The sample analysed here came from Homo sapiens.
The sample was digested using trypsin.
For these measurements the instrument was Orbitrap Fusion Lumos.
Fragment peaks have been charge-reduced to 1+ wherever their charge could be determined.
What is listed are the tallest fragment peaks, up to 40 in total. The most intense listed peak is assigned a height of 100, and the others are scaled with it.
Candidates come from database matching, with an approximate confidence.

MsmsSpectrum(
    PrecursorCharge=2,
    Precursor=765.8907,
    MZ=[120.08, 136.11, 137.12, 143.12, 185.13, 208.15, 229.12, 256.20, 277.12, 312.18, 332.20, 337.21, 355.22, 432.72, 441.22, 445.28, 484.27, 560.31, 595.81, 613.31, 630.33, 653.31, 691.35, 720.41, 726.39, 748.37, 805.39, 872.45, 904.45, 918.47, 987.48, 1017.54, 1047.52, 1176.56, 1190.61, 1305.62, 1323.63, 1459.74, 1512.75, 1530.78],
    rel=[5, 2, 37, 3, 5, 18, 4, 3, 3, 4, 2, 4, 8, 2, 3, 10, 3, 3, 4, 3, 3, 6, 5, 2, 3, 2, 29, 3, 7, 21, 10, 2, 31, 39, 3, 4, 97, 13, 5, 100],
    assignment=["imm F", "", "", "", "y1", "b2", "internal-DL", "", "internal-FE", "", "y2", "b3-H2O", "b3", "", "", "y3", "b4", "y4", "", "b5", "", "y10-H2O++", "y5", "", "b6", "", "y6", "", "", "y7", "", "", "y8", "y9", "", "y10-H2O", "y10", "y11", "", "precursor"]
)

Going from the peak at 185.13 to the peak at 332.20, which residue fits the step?
Measured gap 147.07 versus residue mass 147.07: a match to phenylalanine (F).

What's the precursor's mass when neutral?
It comes to 1529.767 Da, via (m/z − 1.00728) × 2.

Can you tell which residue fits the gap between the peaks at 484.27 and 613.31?
The separation is 129.04, consistent with glutamate (E) at residue mass 129.04.

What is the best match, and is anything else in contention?
1. AK(+8)FEELNMDLFR(+10)	near certain, 99%

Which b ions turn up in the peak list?
b2, b3, b4, b5 and b6.

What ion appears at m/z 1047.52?
You are looking at y8 at m/z 1047.52, which corresponds to the last 8 residues (ELNMDLFR), charge 1+.

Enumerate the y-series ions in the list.
y1, y2, y3, y4, y5, y6, y7, y8, y9, y10 and y11.

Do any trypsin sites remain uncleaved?
Zero.